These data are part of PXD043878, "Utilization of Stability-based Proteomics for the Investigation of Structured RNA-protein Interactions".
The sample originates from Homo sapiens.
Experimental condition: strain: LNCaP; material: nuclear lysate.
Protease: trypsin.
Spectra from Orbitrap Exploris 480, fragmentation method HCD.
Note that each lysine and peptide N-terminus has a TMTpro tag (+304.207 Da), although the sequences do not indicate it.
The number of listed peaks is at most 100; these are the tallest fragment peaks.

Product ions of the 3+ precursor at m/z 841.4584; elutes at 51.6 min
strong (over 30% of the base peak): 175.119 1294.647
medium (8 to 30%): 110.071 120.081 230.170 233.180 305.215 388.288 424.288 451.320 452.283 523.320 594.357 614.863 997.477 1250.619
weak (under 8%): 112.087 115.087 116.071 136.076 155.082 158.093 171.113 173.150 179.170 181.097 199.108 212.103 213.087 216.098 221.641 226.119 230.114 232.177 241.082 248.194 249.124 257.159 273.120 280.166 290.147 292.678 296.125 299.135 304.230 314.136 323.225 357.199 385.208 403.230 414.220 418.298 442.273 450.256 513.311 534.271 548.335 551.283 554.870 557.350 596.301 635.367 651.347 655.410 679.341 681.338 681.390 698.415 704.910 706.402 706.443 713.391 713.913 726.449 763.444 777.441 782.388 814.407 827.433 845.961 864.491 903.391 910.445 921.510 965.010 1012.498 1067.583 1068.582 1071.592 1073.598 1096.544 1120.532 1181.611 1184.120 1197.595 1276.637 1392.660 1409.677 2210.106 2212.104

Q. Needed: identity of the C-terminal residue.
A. Arginine, R.

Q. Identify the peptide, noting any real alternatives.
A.
  FAASKDPTVSQTFMLDR | 99%

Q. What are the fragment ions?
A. {"y11": 1294.647, "y1": 175.119, "whole tag": 305.215, "b6^2": 614.863, "b1": 452.283, "b2": 523.320, "immonium F": 120.081, "y8": 997.477, "b3": 594.357, "a1": 424.288, "y11-H2O": 1276.637, "y9": 1096.544, "y6": 782.388, "b8^2": 713.913, "y5": 681.338, "b4": 681.390, "y12": 1409.677, "y1-NH3": 158.093, "immonium R-NH3": 112.087, "y2-NH3": 273.120, "y4": 534.271, "DPT internal": 314.136, "y2": 290.147, "y7": 910.445, "y3": 403.230, "PT-H2O internal": 181.097, "DPT-H2O internal": 296.125, "QT internal": 230.114, "SQ internal": 216.098, "QT-H2O internal": 212.103, "PT internal": 199.108, "DP internal": 213.087, "b9^2": 763.444, "b8-H2O^2": 704.910, "ASKD internal": 706.402, "PT-CO internal": 171.113, "b5^2": 557.350, "b12^2": 921.510, "PTVS internal": 385.208, "y10": 1197.595, "KD internal": 548.335, "TF internal": 249.124, "SKD internal": 635.367, "y14^2": 965.010}

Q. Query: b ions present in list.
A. b1, b2, b3, b4, b5, b6, b8, b9 and b12.

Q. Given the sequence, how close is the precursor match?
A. theoretical_mz=841.4571; error=+1.5 ppm.

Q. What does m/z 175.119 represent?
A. Peak at m/z 175.119, assigned y1: the last residue (R), charge 1+.